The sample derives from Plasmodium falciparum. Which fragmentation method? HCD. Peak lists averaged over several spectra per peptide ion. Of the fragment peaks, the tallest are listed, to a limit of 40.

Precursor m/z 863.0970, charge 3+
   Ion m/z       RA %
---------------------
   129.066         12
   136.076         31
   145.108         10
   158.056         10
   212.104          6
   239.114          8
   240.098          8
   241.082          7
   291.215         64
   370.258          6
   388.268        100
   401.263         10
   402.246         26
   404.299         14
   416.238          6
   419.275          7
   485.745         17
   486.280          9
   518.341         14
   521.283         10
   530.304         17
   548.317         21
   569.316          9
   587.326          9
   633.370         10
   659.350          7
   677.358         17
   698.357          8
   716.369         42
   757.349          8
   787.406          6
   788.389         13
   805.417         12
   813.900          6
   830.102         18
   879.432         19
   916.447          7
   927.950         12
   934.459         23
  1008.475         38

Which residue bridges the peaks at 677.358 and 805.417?
The peaks are 128.059 apart, matching glutamine (Q) with residue mass 128.059.

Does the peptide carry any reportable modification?
Yes; an iTRAQ 4-plex tag on the N-terminus and an iTRAQ 4-plex tag on K18.

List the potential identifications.
[+144.1021]-INNTEYEYIQQIEQEEQK[+144.1021] - 99%

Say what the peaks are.
136.076 → immonium Y
145.108 → cleaved tag
291.215 → y1
401.263 → y2-H2O
402.246 → y2-NH3
419.275 → y2
486.280 → b3
530.304 → y3-H2O
548.317 → y3
569.316 → b4-H2O
587.326 → b4
659.350 → y4-H2O
677.358 → y4
698.357 → b5-H2O
716.369 → b5
787.406 → y5-H2O
788.389 → y5-NH3
805.417 → y5
879.432 → b6
916.447 → y6-H2O
927.950 → y13-NH3^2
934.459 → y6
1008.475 → b7

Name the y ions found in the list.
y1, y2, y3, y4, y5 and y6.

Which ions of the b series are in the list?
b3, b4, b5, b6 and b7.